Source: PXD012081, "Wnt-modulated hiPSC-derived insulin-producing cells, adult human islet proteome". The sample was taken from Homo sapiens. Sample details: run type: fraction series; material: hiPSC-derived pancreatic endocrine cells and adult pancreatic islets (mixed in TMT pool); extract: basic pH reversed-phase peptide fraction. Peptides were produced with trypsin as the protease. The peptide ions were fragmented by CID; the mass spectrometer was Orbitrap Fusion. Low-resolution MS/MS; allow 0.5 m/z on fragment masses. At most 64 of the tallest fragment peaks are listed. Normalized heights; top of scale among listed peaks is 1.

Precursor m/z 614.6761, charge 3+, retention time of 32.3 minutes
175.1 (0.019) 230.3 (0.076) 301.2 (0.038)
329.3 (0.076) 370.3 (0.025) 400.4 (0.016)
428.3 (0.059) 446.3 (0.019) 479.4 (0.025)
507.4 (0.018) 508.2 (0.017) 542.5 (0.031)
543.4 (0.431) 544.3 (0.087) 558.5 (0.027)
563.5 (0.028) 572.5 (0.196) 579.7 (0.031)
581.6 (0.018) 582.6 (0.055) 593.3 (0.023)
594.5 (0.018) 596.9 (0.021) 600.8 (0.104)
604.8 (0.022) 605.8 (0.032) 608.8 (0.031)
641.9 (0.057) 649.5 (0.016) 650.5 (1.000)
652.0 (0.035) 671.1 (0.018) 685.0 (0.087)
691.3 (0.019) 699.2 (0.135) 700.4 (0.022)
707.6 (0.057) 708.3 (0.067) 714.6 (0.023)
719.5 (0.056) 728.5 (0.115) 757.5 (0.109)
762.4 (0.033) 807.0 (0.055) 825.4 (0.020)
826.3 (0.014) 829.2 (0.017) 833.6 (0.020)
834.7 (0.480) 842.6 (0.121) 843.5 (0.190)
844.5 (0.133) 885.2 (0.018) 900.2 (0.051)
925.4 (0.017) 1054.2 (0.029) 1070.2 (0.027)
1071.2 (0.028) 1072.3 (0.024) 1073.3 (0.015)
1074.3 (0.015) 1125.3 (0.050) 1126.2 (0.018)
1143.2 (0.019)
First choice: [+229.1629]-VVN[+0.9840]GK[+229.1629]GEGPASPDR [secure, 98%]
Modified residues: a TMT 6/10/11-plex tag on the N-terminus, deamidation on N3 and a TMT 6/10/11-plex tag on K5
Calculated mass: 1841.0049 Da
Precursor mass error: +0.9 ppm
Bonds covered: 9 of 13
Order not shown by the fragments: G4-K5, G6-E7, P9-A10, P12-D13
Peak labels: y11++ at 650.5 | b13++ at 834.7 | b3+ at 543.4 | b7++ at 572.5 | y7+ at 699.2 | b11++ at 728.5 | y13++ at 757.5 | b8++ at 600.8 | b10++ at 685.0 | b3+ 13C at 544.3 | b1+ at 329.3 | b2+ at 428.3 | b11-H2O++ at 719.5 | a1+ at 301.2 | prec-H2O+++ at 608.8 | b5++ at 479.4 | y3-NH3+ at 370.3 | y7+ 13C at 700.4